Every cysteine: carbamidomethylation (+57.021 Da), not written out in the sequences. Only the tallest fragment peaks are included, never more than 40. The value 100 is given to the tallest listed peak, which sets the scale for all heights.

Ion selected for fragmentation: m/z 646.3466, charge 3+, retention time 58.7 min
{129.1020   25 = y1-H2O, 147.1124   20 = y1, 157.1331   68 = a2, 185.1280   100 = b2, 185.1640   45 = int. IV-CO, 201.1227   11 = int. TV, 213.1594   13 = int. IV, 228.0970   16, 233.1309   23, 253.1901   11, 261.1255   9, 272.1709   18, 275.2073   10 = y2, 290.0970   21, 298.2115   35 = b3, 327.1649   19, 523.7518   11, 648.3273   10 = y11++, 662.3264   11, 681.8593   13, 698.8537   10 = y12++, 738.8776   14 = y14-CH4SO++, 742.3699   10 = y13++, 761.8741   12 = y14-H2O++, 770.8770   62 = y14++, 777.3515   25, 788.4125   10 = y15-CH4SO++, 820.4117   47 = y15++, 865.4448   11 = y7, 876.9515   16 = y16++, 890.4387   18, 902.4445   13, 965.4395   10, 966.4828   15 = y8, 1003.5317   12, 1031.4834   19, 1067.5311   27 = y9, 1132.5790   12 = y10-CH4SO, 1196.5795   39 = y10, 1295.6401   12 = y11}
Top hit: LAIVGSTVETTNM[Oxidation]SELKK
Probability: 99%
Modified residues: oxidation on M13
Theoretical neutral mass: 1936.0187 Da
Precursor mass error: -0.4 ppm
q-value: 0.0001
Source protein: PITH domain-containing protein (AXG93_1992s1020, A0A176VJ70)
Residues: 152-169
Precursor neutral mass: 1936.018 Da
Order not shown by the fragments: L1-A2, N12-L16

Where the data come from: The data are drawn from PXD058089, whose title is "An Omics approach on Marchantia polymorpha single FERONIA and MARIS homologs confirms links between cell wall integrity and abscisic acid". Species: Marchantia polymorpha. Experimental condition: run type: fraction series; material: thallus with rhizoids; pooled conditions: Tak-1, Tak-2, Mpfer-1, Mpmri-1; extract: strong cation exchange fractionation; fraction: SCX fraction 7. Enzymatic digestion was performed using trypsin. Run on Q Exactive Plus, fragmented with HCD.